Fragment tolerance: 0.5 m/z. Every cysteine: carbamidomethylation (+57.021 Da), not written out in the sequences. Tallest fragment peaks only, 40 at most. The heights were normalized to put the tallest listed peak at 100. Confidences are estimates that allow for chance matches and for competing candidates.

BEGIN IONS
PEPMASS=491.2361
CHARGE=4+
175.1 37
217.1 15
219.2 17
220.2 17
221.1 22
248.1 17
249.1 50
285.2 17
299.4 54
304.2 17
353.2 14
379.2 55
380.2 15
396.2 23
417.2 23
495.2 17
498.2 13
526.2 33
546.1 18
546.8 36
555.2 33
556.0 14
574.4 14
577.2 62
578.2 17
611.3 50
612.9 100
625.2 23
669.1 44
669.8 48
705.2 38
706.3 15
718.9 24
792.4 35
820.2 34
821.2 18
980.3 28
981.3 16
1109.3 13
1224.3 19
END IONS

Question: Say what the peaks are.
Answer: {"y1": 175.1, "y2": 304.2, "y3": 417.2, "y4": 577.2, "y5": 705.2, "y5++": 353.2, "y6": 820.2, "y7": 980.3, "y8": 1109.3, "y8++": 555.2, "y9": 1224.3, "y9++": 612.9, "y10++": 669.1, "y11++": 718.9, "y12++": 792.4, "y13+++": 574.4, "b3": 379.2, "b4": 526.2, "b5": 625.2, "y8-H2O++": 546.1, "a4": 498.2, "b3 isotope": 380.2, "y4 isotope": 578.2, "y5 isotope": 706.3, "y6 isotope": 821.2, "y7 isotope": 981.3}

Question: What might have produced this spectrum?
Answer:
1. IQHFVLDECDKCLER (firm, 99%)

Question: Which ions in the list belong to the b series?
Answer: b3, b4 and b5.